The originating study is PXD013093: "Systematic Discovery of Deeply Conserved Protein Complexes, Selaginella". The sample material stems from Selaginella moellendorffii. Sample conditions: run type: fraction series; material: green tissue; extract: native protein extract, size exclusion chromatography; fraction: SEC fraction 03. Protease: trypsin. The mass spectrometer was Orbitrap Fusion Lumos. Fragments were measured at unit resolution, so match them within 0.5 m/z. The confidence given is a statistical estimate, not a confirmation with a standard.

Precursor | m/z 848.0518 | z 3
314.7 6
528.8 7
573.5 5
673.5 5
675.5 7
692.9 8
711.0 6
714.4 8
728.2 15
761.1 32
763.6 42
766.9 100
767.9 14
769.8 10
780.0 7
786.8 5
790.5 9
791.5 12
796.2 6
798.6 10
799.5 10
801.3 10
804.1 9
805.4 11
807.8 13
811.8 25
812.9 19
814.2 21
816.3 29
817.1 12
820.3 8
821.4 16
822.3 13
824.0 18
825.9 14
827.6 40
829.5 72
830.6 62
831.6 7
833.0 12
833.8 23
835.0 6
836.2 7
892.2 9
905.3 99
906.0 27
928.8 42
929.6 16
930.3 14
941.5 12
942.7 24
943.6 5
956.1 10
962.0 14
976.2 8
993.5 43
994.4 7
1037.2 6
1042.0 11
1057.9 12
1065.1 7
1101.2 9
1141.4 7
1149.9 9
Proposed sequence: EDPSETTEGAAGQAAAGARPDQQER [99%]
Modified residues: none
Error: +0.3 ppm
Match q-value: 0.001
Observed mass: 2541.134 Da
Fragment ions:
- 528.8: y9^2
- 573.5: b12^2
- 675.5: y5
- 728.2: y14^2
- 763.6: y15^2
- 766.9: y23^3
- 805.4: y24^3
- 807.8: b18^2
- 827.6: y17^2
- 892.2: y18^2
- 928.8: y7
- 929.6: y7 M+1
- 942.7: y19^2
- 993.5: y20^2
- 1057.9: y21^2
- 1101.2: y22^2
- 1149.9: y23^2